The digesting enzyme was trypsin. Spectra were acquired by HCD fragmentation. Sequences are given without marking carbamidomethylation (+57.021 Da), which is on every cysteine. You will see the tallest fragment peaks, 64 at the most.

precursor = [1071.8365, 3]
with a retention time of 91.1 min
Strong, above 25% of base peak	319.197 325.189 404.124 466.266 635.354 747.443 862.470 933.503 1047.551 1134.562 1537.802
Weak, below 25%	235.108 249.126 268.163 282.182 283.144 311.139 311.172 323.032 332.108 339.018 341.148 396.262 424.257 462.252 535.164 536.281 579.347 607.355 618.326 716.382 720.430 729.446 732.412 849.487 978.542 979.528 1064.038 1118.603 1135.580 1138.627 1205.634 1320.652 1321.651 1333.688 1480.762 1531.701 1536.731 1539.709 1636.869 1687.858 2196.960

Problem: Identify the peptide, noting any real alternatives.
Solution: {"PNLPNVLTFMCQDFSEDASNADPAIFTAK": 0.99}

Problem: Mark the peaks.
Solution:
| m/z | ion |
|---|---|
| 235.108 | internal FS |
| 249.126 | internal TF |
| 282.182 | internal PAI |
| 311.172 | internal PNV |
| 319.197 | y3 |
| 325.189 | b3 |
| 332.108 | internal SED |
| 404.124 | internal CQD |
| 424.257 | internal LPNV |
| 466.266 | y4 |
| 535.164 | internal MCQD |
| 536.281 | b5 |
| 579.347 | y5 |
| 607.355 | a6 |
| 618.326 | b6-NH3 |
| 635.354 | b6 |
| 747.443 | y7 |
| 849.487 | b8 |
| 862.470 | y8 |
| 933.503 | y9 |
| 978.542 | b9-H2O |
| 979.528 | b9-NH3 |
| 1047.551 | y10 |
| 1134.562 | y11 |
| 1205.634 | y12 |
| 1320.652 | y13 |
| 1321.651 | y13 13C |
| 1536.731 | y15 |

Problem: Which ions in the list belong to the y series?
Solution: y3, y4, y5, y7, y8, y9, y10, y11, y12, y13 and y15.

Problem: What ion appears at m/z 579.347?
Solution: mz=579.347; ion=y5; description=the last 5 residues (IFTAK), charge 1+